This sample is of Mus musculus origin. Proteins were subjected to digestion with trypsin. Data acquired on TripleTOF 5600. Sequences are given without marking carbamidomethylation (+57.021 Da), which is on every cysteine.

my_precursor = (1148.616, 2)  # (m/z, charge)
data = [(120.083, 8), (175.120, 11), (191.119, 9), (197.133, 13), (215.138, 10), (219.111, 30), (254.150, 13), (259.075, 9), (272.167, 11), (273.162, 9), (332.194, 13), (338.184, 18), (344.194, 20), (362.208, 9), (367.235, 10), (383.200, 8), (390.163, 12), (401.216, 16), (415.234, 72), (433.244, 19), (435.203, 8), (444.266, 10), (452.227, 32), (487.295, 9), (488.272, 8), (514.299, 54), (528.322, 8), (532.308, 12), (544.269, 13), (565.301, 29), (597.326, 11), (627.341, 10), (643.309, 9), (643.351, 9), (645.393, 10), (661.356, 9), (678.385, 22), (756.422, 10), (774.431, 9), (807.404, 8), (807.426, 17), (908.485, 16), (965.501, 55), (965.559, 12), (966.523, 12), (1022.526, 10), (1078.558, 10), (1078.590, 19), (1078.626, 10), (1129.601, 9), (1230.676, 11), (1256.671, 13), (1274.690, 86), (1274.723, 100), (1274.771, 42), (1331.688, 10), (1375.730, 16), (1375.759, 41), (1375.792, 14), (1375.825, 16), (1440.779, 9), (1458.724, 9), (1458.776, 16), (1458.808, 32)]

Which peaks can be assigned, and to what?
y1 +R: 175.120
y2 +Y: 338.184
y3 +N: 452.227
y4 +I: 565.301
y5 +I: 678.385
y6 +E: 807.426
y7 +T: 908.485
y8 +G: 965.501
y9 +L: 1078.590
y11 +PV: 1274.723
y12 +T: 1375.759
b2 +AF: 219.111
b3 +I: 332.194
b4 +T: 433.244
b5 +V: 532.308
b6 +L: 645.393
b7 +E: 774.431
b9 +M(ox)T: 1022.526
y3-NH3: 435.203
y5-NH3: 661.356
b4-H2O: 415.234
b5-H2O: 514.299
b7-H2O: 756.422
a2: 191.119
int IT: 215.138
int FIT-H2O: 344.194
int FIT: 362.208
int PVLG: 367.235
int PVLGTE: 597.326
imm F: 120.083

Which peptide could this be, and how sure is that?
AFITVLEM(ox)TPVLGTEIINYR (confident, 99%)

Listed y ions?
y1, y2, y3, y4, y5, y6, y7, y8, y9, y11 and y12.

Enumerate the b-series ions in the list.
b2, b3, b4, b5, b6, b7 and b9.